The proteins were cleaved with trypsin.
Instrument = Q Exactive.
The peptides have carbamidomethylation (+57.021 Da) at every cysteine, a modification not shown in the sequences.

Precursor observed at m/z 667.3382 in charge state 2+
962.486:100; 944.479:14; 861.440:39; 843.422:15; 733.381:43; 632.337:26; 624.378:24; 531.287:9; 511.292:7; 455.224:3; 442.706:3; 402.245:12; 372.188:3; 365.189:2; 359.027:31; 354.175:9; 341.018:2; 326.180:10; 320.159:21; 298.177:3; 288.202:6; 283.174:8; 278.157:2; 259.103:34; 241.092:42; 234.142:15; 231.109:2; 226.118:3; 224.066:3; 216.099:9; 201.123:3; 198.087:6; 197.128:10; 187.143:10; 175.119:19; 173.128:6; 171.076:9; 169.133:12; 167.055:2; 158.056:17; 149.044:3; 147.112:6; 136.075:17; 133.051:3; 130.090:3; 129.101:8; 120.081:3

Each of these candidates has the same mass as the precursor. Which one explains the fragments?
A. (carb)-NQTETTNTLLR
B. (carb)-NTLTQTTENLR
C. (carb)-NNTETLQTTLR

B fits best. Matching b and y ions: 3 for A, 11 for B and 3 for C.

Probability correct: 0.90
Peak assignments: {"175.119": "y1", "288.202": "y2", "402.245": "y3", "531.287": "y4", "632.337": "y5", "733.381": "y6", "861.440": "y7", "962.486": "y8", "158.056": "b1", "259.103": "b2", "372.188": "b3", "843.422": "y7-H2O", "944.479": "y8-H2O", "241.092": "b2-H2O", "354.175": "b3-H2O", "455.224": "b4-H2O", "231.109": "a2"}